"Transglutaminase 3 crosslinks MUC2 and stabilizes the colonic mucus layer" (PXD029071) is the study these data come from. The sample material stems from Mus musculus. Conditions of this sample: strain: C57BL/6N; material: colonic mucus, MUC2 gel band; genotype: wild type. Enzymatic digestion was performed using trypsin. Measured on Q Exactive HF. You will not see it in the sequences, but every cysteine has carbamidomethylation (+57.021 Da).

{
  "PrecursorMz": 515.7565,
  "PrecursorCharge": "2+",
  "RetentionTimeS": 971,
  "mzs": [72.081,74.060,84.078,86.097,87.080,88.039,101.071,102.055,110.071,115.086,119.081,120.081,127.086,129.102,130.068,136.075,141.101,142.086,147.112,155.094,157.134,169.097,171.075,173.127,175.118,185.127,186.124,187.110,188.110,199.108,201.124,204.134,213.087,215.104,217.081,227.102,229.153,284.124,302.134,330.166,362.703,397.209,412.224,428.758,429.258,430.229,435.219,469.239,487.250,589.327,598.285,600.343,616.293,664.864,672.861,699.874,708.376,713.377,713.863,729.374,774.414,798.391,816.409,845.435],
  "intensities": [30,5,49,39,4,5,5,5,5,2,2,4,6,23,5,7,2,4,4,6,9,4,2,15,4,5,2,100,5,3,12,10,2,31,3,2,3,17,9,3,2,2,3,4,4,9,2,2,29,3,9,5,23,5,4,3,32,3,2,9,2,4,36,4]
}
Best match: DVSIEGPEGK
Certainty: 0.50
Alternatives: DVSLEGPEGK (0.50)
Precursor neutral mass: 1029.498 Da
Marked peaks (top candidate):
  72.08 immonium V
  86.10 immonium L/I
  88.04 a1
  102.06 immonium E
  129.10 y1-H2O
  147.11 y1
  173.13 internal SI-CO
  186.12 y2-H2O
  187.11 a2
  199.11 internal PE-CO
  201.12 internal SI
  204.13 y2
  215.10 b2
  227.10 internal PE
  284.12 b3-H2O
  302.13 b3
  330.17 internal SIE
  397.21 b4-H2O
  430.23 y4
  469.24 y5-H2O
  487.25 y5
  598.29 y6-H2O
  616.29 y6
  729.37 y7
  816.41 y8